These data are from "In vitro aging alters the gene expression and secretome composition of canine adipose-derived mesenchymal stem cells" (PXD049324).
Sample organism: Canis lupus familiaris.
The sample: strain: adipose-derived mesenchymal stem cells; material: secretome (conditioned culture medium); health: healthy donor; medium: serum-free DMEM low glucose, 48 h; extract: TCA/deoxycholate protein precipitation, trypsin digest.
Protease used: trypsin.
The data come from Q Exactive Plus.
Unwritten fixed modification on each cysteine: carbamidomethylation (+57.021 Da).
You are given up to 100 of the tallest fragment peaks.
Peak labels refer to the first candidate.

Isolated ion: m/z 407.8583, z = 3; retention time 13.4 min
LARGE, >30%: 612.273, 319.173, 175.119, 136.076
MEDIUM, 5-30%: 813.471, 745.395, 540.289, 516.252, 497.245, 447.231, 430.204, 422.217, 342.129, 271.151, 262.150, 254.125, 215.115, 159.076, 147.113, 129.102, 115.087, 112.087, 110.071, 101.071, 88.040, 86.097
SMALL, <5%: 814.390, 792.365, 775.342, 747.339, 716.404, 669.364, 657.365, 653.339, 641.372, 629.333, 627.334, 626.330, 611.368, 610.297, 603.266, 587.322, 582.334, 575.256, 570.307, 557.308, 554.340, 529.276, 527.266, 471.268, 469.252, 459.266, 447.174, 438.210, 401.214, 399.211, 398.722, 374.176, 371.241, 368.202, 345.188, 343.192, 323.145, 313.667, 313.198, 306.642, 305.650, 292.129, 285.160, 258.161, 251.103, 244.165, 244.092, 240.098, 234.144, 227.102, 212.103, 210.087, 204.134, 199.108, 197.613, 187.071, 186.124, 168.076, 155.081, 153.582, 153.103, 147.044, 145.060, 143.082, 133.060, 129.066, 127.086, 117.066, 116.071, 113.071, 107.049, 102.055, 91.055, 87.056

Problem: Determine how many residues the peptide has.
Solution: 10 residues long.

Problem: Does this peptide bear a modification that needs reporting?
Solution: No reportable modification.

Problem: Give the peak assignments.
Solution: 175.12 (y1) | 262.15 (y2) | 319.17 (y3) | 447.23 (y4) | 610.30 (y5) | 305.65 (y5^2+) | 271.15 (b2) | 368.20 (b3) | 497.25 (b4) | 612.27 (b5) | 306.64 (b5^2+) | 775.34 (b6) | 430.20 (y4-NH3) | 215.12 (y4-H2O^2+) | 254.13 (b2-NH3) | 87.06 (a1) | 469.25 (a4) | 747.34 (a6) | 117.07 (GS-CO internal) | 145.06 (GS internal) | 199.11 (PE-CO internal) | 227.10 (PE internal) | 292.13 (YQ internal) | 342.13 (PED internal) | 88.04 (immonium D) | 101.07 (immonium Q) | 102.06 (immonium E) | 112.09 (immonium R-NH3) | 136.08 (immonium Y)

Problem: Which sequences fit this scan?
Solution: NRPEDYQGSR (99%)

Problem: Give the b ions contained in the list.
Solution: b2, b3, b4, b5 and b6.

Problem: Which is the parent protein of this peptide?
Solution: Protein disulfide-isomerase A6 (PDIA6, A0A8C0ME67), residues 109 to 118; number of other genes with the same peptide: 2.

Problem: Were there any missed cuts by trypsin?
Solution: None present.